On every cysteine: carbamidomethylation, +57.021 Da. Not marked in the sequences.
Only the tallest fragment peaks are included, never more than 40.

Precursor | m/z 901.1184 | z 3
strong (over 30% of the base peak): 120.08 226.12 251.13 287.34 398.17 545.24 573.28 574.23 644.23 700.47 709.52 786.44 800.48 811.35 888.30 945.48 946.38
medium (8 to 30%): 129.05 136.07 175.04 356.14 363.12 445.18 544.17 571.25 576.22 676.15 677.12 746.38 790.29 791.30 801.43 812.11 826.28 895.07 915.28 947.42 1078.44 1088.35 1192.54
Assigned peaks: 709.52 y12^2, 800.48 y7, 175.04 y1, 915.28 y8, 1078.44 y9, 136.07 Y immonium, 571.25 y5, 746.38 b13-18^2, 895.07 p-18^3, 1192.54 y10
Candidate: IANMVLHIDYNPQNYDNDIAIVR
Confidence in the match: probable
Close rivals: nothing close
Theoretical neutral mass: 2700.3330 Da; Precursor mass error: +0.1 ppm; Share of listed intensity explained: 20%; Bond coverage: 7 of 22; Source protein: Phenoloxidase-activating factor 2 (Dmel\CG9372, Q9VW19); Residues: 248-270; Taxon: Drosophila melanogaster; Measured neutral mass: 2700.333 Da

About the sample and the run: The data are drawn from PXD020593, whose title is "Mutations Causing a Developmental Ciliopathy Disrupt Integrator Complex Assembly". The study's record names Drosophila melanogaster and Homo sapiens. Cleaved with trypsin. Run on Orbitrap Fusion. The fragment scans are low resolution (about ±0.5 m/z).